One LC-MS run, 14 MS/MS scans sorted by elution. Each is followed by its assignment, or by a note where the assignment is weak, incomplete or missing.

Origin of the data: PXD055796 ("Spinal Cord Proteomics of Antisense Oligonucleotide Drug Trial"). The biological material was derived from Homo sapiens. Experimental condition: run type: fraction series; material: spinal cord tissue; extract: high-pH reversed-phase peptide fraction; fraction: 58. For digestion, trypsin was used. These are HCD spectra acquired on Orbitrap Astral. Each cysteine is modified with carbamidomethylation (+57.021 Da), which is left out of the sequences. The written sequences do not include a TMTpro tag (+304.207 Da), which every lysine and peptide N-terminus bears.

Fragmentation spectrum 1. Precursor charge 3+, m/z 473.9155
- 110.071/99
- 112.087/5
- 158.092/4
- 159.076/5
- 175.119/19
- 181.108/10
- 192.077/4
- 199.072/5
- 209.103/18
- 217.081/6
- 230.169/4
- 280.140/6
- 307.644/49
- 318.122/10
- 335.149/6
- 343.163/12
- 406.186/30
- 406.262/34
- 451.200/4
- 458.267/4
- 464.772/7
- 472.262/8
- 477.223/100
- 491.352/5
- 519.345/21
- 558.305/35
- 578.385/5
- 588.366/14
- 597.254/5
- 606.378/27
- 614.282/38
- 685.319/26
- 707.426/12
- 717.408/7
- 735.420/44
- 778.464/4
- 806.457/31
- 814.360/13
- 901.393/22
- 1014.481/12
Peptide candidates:
1) TLSEAHAACR: confident, 99%
Share of listed intensity explained: 92% | Bonds covered: 9 of 9 | Observed mass: 1418.725 Da
What each peak is: y1 = 175.119, y2 = 335.149, y3 = 406.186, y4 = 477.223, y5 = 614.282, y5++ = 307.644, y6 = 685.319, y6++ = 343.163, y7 = 814.360, y8 = 901.393, y8++ = 451.200, y9 = 1014.481, b1 = 406.262, b2 = 519.345, b3 = 606.378, b4 = 735.420, b5 = 806.457, b6++ = 472.262, y1-NH3 = 158.092, y2-NH3 = 318.122, y5-NH3 = 597.254, b3-H2O = 588.366, b4-H2O = 717.408, a2 = 491.352, a3 = 578.385, a4 = 707.426, a5 = 778.464, int. AH-CO = 181.108, int. SE-H2O = 199.072, int. AH = 209.103, int. SE = 217.081, int. AHA = 280.140, immonium H = 110.071, immonium R-NH3 = 112.087

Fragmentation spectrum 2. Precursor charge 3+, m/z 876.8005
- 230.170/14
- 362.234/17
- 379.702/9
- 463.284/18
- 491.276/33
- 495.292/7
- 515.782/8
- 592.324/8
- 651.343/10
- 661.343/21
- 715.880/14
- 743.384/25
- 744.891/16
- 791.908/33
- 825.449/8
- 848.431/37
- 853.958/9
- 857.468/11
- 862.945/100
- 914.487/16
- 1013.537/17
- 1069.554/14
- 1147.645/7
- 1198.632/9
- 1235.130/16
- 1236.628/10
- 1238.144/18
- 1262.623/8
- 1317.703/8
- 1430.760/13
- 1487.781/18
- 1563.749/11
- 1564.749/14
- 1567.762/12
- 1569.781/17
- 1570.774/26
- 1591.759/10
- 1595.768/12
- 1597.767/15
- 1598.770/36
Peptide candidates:
1) GEP(ox)GPVGVQGP(ox)P(ox)GPAGEEGKR: tentative, 40%
Observed mass: 2627.380 Da
What each peak is: y8 = 1147.645, y10 = 1317.703, y11 = 1430.760, y11++ = 715.880, y12 = 1487.781, y19++ = 1069.554, b1 = 362.234, b2 = 491.276, b4 = 661.343, b6 = 857.468, b7 = 914.487, b10 = 1198.632, a2 = 463.284

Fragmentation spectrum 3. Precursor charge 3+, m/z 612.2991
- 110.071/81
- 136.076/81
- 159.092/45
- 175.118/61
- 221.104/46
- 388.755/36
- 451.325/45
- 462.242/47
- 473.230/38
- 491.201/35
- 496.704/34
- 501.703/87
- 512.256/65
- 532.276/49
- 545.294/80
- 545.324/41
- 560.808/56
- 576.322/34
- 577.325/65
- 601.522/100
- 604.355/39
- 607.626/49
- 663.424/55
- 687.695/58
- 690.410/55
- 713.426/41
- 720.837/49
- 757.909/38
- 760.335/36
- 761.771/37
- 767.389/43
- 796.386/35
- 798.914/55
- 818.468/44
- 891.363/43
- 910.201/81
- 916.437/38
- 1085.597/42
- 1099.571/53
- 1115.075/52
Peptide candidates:
1) SQGLQQMMDHEAR: leaning, 65%
Observed mass: 1833.875 Da
What each peak is: y1 = 175.118, y4 = 512.256, b3 = 577.325, b4 = 690.410, b5 = 818.468, immonium H = 110.071

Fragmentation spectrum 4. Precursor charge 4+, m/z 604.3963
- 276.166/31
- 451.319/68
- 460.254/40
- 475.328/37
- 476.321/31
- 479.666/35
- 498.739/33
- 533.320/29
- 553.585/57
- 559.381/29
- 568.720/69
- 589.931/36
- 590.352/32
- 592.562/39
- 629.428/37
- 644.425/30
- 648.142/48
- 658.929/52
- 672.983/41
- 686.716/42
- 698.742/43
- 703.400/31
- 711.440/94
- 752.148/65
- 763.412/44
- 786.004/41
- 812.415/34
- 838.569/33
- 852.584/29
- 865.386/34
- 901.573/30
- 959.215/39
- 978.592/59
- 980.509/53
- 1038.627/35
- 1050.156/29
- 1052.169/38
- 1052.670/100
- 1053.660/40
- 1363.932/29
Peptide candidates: unknown
Observed mass: 2413.556 Da

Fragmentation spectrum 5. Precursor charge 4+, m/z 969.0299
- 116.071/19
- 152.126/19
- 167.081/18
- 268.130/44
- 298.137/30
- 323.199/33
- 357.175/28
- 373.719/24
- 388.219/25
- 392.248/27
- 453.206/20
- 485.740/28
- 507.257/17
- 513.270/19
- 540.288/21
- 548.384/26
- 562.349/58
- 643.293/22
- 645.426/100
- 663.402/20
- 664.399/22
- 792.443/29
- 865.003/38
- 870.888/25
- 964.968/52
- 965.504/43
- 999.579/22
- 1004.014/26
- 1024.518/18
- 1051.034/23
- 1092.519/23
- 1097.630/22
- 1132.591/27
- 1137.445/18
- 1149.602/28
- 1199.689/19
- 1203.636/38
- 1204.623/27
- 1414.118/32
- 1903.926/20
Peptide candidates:
1) SVATEERAAPSTAPAEATPPKPGEAEAPPK at M+3: tentative, 60%
Observed mass: 3872.090 Da (M+3 peak)
What each peak is: y3 = 645.426, y11++ = 865.003, y14++ = 999.579, b1 = 392.248, b3 = 562.349, b4 = 663.402, b5 = 792.443, int. PAE = 298.137, int. APST = 357.175, b4 isotope = 664.399

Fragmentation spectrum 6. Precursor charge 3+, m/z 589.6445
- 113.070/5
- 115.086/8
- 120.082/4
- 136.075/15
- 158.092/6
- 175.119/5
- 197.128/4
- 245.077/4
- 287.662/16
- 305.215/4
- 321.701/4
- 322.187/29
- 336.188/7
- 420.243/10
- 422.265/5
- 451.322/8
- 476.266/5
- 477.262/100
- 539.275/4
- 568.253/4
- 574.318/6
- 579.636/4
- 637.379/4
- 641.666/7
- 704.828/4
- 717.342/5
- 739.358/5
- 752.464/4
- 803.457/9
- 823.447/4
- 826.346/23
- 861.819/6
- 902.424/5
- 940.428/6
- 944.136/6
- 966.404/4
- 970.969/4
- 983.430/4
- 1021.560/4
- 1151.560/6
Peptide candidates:
1) DGPPLRGSNMDFR at M+1: fairly confident, 90%
Share of listed intensity explained: 53% | Bonds covered: 7 of 12 | Observed mass: 1765.912 Da (M+1 peak)
What each peak is: y1 = 175.119, y2 = 322.187, y4 = 568.253, y7 = 826.346, b1 = 420.243, b2 = 477.262, b3 = 574.318, y1-NH3 = 158.092, immonium F = 120.082, whole tag = 305.215

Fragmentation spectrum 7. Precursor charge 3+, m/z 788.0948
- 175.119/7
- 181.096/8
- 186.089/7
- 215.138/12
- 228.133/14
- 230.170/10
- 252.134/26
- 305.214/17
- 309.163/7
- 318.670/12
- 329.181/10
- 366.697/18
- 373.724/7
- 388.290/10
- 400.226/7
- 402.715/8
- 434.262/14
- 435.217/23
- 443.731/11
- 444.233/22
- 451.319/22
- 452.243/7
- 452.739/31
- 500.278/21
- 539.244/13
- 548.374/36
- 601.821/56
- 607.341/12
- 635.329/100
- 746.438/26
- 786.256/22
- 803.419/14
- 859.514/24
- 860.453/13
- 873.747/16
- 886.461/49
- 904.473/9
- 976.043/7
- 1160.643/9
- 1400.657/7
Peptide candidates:
1) ESNPATINAATELDT(-h2o)PK: tentative, 60%
2) ESNPATINAATELD(-h2o)TPK: doubtful, 30%
Same sequence; the site is what is uncertain.
Observed mass: 2361.263 Da
What each peak is for the leading candidate: y1 = 451.319, y2 = 548.374, y4 = 746.438, y4++ = 373.724, y5 = 859.514, y8 = 1160.643, b1 = 434.262, b3 = 635.329, b5 = 803.419, b6 = 904.473, b6-H2O = 886.461, a3 = 607.341, int. T(-h2o)P = 181.096, int. NA = 186.089, int. TI = 215.138, int. IN = 228.133, int. TIN = 329.181, whole tag = 305.214

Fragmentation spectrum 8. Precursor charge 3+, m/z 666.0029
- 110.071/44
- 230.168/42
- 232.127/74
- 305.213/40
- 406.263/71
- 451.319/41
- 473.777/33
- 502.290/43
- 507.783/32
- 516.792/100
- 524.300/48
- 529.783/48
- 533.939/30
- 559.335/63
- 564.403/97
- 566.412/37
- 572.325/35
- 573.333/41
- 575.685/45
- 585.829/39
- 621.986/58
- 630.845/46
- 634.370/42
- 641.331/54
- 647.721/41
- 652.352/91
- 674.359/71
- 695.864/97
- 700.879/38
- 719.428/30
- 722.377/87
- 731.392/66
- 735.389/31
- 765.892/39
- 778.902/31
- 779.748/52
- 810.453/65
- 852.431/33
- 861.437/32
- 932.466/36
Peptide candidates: unknown
Observed mass: 1994.987 Da

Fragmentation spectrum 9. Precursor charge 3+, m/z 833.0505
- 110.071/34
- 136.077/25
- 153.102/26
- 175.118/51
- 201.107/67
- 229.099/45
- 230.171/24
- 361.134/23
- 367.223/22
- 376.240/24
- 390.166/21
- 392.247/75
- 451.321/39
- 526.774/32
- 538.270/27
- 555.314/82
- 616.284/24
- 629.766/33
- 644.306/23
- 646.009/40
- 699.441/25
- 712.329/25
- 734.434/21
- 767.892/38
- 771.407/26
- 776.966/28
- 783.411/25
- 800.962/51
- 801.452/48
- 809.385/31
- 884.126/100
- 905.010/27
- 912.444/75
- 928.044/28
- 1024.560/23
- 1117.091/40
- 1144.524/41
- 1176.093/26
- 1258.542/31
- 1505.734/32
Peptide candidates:
1) SYPMEPMVN(deam)GGGYPYESASR: leaning, 80%
Observed mass: 2496.130 Da
What each peak is: y1 = 175.118, y6 = 712.329, y7 = 809.385, y12 = 1258.542, y12++ = 629.766, b1 = 392.247, b2 = 555.314, b4 = 783.411, b5 = 912.444, int. PYE = 390.166, immonium Y = 136.077

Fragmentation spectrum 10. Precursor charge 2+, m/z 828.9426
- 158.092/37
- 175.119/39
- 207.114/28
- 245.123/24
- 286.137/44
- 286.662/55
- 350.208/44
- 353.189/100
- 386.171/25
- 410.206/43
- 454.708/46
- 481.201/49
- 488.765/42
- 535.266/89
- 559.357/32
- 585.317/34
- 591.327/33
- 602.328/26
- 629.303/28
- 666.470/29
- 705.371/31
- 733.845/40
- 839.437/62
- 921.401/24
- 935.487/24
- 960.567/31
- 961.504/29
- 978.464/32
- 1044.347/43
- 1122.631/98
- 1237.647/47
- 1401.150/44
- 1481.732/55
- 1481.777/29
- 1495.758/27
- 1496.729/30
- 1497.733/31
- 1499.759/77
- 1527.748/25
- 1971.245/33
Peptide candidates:
1) DDVAITELSFSR: leaning, 80%
Observed mass: 1655.871 Da
What each peak is: y1 = 175.119, y7 = 839.437, y10 = 1122.631, y11 = 1237.647, b2 = 535.266, b4 = 705.371, y1-NH3 = 158.092, y2-NH3 = 245.123, y5-H2O = 591.327, y8-NH3 = 935.487

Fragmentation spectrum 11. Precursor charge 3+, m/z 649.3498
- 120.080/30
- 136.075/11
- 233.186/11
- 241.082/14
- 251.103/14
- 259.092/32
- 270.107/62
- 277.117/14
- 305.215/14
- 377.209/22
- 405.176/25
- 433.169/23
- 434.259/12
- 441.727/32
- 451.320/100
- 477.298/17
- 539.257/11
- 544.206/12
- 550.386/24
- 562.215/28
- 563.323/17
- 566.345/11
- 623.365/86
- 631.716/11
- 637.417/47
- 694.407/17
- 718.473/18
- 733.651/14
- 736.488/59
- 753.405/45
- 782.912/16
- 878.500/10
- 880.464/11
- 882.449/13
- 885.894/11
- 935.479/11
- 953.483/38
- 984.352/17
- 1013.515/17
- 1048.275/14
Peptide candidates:
1) TAFQ(deam)EALDAAGDK: fairly confident, 95%
Share of listed intensity explained: 40% | Bonds covered: 9 of 12 | Observed mass: 1945.028 Da
What each peak is: y1 = 451.320, y2 = 566.345, y3 = 623.365, y4 = 694.407, y6 = 880.464, b2 = 477.298, b4 = 753.405, b5 = 882.449, b6 = 953.483, b6-H2O = 935.479, immonium F = 120.080, whole tag = 305.215

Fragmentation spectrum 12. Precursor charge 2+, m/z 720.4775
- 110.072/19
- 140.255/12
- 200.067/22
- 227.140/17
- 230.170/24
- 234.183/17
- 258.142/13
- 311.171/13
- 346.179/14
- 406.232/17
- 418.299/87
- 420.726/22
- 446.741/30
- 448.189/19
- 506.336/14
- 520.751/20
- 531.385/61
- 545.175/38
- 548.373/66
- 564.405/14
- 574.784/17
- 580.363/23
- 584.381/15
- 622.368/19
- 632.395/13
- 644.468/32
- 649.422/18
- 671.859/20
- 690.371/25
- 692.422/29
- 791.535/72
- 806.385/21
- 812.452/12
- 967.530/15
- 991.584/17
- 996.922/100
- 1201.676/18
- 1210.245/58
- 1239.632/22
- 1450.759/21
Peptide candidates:
1) LIIFTPK: fairly confident, 95%
Share of listed intensity explained: 33% | Bonds covered: 5 of 6 | Observed mass: 1438.940 Da
What each peak is: y2 = 548.373, y3 = 649.422, b1 = 418.299, b2 = 531.385, b3 = 644.468, b4 = 791.535, y3-NH3 = 632.395, int. FTP = 346.179

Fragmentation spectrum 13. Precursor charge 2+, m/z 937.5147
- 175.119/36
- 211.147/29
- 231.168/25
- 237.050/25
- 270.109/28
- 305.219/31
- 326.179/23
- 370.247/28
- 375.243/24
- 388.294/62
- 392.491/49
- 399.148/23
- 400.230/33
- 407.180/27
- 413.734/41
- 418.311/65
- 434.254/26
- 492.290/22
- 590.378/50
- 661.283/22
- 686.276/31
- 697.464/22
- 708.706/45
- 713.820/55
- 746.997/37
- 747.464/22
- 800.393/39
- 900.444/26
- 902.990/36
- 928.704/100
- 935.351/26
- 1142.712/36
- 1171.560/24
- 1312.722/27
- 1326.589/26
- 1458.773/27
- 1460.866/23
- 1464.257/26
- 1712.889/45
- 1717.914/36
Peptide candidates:
1) LTAIIEEAEEAPGAR: leaning, 70%
Observed mass: 1873.015 Da
What each peak is: y1 = 175.119, y4 = 400.230, y8 = 800.393, y11 = 1171.560, b3 = 590.378

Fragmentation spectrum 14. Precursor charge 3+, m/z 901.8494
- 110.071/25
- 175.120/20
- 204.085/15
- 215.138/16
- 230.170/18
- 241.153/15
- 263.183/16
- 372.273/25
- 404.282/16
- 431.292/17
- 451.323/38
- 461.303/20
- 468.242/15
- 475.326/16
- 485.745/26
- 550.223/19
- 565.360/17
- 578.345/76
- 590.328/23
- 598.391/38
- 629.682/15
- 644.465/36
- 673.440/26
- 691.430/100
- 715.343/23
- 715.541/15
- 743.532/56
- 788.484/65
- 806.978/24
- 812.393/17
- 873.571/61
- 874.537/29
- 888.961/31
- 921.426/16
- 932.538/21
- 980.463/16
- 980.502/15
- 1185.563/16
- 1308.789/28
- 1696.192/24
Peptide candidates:
1) IIIVPPIMFESHM(ox)YIFK at M+1: tentative, 45%
2) IIIVPPIM(ox)FESHMYIFK at M+1: doubtful, 25%
3) IIIVP(ox)PIMFESHMYIFK at M+1: doubtful, 5%
4) IIIVPP(ox)IMFESHMYIFK at M+1: doubtful, 5%
Same sequence; the site is what is uncertain.
Observed mass: 2702.526 Da (M+1 peak)
What each peak is for the leading candidate: y1 = 451.323, y2 = 598.391, y4 = 874.537, y13++ = 980.502, b3 = 644.465, b4 = 743.532, a4 = 715.541, int. PPIMFE = 715.343, immonium H = 110.071